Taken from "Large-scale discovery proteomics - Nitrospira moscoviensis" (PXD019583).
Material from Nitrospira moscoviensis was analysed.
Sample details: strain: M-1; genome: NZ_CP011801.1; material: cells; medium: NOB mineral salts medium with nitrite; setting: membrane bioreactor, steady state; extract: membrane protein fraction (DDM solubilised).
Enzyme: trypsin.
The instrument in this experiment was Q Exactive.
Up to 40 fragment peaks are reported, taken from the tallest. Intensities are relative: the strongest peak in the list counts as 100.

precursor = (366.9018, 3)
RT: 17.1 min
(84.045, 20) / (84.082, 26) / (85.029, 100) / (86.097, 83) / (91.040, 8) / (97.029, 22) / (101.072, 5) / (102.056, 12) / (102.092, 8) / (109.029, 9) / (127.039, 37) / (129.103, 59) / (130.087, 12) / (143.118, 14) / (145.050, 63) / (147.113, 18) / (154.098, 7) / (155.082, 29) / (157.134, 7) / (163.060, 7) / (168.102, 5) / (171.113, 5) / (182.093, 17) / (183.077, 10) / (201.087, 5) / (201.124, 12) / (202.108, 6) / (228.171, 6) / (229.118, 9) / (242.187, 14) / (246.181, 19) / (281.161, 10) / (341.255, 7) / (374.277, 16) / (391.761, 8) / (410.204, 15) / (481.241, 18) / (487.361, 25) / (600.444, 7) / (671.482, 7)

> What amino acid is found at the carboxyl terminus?
Residue: lysine (K).

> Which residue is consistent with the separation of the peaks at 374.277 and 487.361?
Peak-to-peak difference 113.084; matches leucine or isoleucine (L/I), residue mass 113.084.

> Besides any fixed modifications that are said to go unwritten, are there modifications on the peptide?
No, nothing to report.

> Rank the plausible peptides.
QAVEALLKVK (very high)

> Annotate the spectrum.
86.097: Imm-L/I
129.103: y1-H2O
84.082: Imm-K-NH3
487.361: y4
84.045: Imm-E-H2O
246.181: y2
147.113: y1
481.241: b5-H2O
182.093: b2-H2O
374.277: y3
410.204: b4-H2O
130.087: y1-NH3
102.056: Imm-E
281.161: b3-H2O
183.077: b2-NH3
391.761: y7-H2O++
600.444: y5
341.255: internal LKV
671.482: y6
228.171: y2-H2O
101.072: a1

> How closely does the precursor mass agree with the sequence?
Referenced to the computed m/z of 366.9009, the error is +2.5 ppm.

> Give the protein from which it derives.
Large ribosomal subunit protein uL23 (rplW, A0A0K2G9I7), residues 43 to 52.

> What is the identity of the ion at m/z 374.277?
The signal at m/z 374.277 corresponds to y3, namely the last 3 residues (KVK), charge 1+.